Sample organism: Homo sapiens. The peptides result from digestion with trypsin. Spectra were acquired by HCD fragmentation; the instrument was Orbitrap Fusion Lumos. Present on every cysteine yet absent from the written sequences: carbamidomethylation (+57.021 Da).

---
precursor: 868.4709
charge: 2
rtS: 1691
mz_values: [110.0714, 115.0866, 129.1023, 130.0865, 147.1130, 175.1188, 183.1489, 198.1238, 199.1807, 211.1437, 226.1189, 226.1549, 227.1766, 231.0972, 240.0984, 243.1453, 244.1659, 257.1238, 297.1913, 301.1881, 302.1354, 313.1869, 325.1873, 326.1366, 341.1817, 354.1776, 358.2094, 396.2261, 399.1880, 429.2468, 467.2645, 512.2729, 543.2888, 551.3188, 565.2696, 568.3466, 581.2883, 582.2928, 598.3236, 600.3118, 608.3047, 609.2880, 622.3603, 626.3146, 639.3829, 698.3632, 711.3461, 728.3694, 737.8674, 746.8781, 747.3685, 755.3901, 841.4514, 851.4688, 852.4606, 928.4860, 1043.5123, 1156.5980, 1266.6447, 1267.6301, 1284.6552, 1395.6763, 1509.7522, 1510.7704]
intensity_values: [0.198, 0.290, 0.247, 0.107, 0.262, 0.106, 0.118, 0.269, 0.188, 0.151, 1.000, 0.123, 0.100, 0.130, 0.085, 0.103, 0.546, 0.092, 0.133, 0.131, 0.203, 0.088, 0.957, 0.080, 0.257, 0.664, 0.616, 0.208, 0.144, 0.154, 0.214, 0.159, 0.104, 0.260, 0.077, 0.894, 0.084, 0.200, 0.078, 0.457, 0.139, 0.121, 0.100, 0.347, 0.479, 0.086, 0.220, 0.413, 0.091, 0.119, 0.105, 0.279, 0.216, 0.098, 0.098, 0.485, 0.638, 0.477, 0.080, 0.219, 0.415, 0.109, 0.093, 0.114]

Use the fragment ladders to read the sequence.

The precursor's neutral mass is 1734.927 Da, given m/z 868.4709 and charge 2+.

y ions read from the C-terminal end; the starting point is water plus a proton (19.018):
y1 147.1130: +128.0952 = K
y2 244.1659: +97.0529 = P
y3 301.1881: +57.0222 = G
y4 358.2094: +57.0213 = G
y5 429.2468: +71.0374 = A
y6 543.2888: +114.0420 = N
y7 600.3118: +57.0230 = G
y8 728.3694: +128.0576 = Q
y9 841.4514: +113.0820 = L/I
y10 928.4860: +87.0346 = S
y11 1043.5123: +115.0263 = D
y12 1156.5980: +113.0857 = L/I
y13 1284.6552: +128.0572 = Q
Mass difference, last y ion to MH+: 451.28 = an unread stretch

What the steps support is (451.28 Da)QLDSLQGNAGGPK; they leave the rest open. Read L as L or I.

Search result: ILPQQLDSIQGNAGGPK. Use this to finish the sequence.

Gap 451.28 -> ILPQ (451.279)
The peptide's calculated mass is 1734.926 Da.

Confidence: confident
Interpreted peaks:
147.1130 → y1
244.1659 → y2
301.1881 → y3
358.2094 → y4
429.2468 → y5
543.2888 → y6
600.3118 → y7
728.3694 → y8
841.4514 → y9
928.4860 → y10
1043.5123 → y11
1156.5980 → y12
1284.6552 → y13
755.3901 → y15++
227.1766 → b2
129.1023 → y1-H2O
130.0865 → y1-NH3
226.1549 → y2-H2O
341.1817 → y4-NH3
711.3461 → y8-NH3
1266.6447 → y13-H2O
1267.6301 → y13-NH3
1395.6763 → y14-NH3
746.8781 → y15-NH3++
199.1807 → a2
183.1489 → internal-LP-CO
198.1238 → internal-PQ-CO
211.1437 → internal-LP
226.1189 → internal-PQ
257.1238 → internal-QQ
354.1776 → internal-PQQ
467.2645 → internal-LPQQ
582.2928 → internal-PQQLD